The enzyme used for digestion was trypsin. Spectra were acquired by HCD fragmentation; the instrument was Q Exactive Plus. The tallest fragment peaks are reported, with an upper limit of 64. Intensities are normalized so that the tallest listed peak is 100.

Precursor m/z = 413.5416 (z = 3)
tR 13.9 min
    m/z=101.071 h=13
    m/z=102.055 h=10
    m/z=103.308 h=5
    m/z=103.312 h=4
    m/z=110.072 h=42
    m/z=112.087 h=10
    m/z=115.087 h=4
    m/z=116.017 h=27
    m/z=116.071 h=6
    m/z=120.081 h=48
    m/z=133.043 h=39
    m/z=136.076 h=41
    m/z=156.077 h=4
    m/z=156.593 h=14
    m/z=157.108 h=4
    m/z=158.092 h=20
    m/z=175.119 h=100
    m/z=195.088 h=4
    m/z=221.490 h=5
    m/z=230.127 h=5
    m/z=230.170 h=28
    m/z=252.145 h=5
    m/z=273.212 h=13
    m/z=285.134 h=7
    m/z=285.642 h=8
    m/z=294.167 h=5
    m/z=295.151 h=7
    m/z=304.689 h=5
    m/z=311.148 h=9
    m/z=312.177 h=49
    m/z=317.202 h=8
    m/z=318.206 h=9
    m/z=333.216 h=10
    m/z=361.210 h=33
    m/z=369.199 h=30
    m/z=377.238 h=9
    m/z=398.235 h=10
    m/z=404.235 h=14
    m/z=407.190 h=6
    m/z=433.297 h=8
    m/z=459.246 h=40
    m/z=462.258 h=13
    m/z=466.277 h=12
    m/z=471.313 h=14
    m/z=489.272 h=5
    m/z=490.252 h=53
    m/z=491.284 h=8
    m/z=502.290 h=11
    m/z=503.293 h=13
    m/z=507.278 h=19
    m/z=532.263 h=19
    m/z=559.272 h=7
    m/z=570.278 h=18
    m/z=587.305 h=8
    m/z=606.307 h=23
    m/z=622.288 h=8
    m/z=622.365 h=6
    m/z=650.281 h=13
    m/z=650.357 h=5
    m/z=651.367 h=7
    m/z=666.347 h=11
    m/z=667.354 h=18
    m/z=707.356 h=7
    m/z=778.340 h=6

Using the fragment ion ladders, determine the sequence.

Charge 3+ and m/z 413.5416 put the neutral mass of the precursor at 1237.603 Da.

We read the y series from the C-terminus, starting from water plus a proton (19.018):
y1 175.119: +156.101 = R
y2 312.177: +137.058 = H
y3 369.199: +57.022 = G
y4 532.263: +163.064 = Y
The whole peptide (MH+) lies 706.35 above the last y ion, matching a gap that this step does not resolve

b series from the N-terminal end, starting value H+ (1.007):
b1 377.238: +376.231 = F with the terminal +229.16
b2 491.284: +114.046 = N
b3 606.307: +115.023 = D
b4 707.356: +101.049 = T

We match the spectrum to (tmt)-FNDTYGHR, calculated mass 1237.604 Da.

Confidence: 0.99
Fragment annotation:
  110.072 immonium H
  112.087 immonium R-NH3
  120.081 immonium F
  136.076 immonium Y
  156.593 y2++
  157.108 y1-H2O
  158.092 y1-NH3
  175.119 y1
  195.088 int(GH)
  230.170 tag ion
  294.167 y2-H2O
  295.151 y2-NH3
  312.177 y2
  369.199 y3
  377.238 b1
  491.284 b2
  532.263 y4
  606.307 b3
  707.356 b4